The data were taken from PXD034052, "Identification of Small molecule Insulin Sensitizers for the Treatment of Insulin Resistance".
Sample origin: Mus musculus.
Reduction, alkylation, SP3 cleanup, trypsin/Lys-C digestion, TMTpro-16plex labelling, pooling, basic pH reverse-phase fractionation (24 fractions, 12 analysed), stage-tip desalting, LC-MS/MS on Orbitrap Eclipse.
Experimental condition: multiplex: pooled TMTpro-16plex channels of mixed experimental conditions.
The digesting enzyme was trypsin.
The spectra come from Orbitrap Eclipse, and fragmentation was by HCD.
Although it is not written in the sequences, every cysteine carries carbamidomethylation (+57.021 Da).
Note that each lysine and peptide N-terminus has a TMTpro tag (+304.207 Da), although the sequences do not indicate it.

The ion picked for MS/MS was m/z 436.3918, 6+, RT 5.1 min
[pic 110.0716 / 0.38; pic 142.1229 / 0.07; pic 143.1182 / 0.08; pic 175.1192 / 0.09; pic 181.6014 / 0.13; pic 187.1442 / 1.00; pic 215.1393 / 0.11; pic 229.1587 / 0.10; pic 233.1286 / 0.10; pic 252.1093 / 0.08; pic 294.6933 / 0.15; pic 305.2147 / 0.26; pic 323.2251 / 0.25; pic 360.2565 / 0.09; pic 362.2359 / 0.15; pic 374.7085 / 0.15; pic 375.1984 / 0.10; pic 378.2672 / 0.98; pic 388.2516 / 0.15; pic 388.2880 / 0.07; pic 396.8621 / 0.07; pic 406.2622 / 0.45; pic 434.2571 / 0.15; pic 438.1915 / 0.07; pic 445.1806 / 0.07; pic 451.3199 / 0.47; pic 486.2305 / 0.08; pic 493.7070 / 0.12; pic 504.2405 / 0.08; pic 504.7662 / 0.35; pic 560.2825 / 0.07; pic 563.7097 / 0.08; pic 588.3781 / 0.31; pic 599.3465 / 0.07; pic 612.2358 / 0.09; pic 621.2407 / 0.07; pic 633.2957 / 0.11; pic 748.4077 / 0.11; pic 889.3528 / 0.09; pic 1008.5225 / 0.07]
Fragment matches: y1+ at 451.3199 | y2+ at 588.3781 | y2++ at 294.6933 | y3+ at 748.4077 | y3++ at 374.7085 | y5+ at 1008.5225 | y5++ at 504.7662 | b1+ at 406.2622 | y6-NH3++ at 560.2825 | a1+ at 378.2672 | int(LT-CO) at 187.1442 | int(LT) at 215.1393 | int(GGH) at 252.1093 | Imm-H at 110.0716 | tag ion at 305.2147
Candidates, best first:
* TLTPGGHAEHDGQPYCHK [0.80]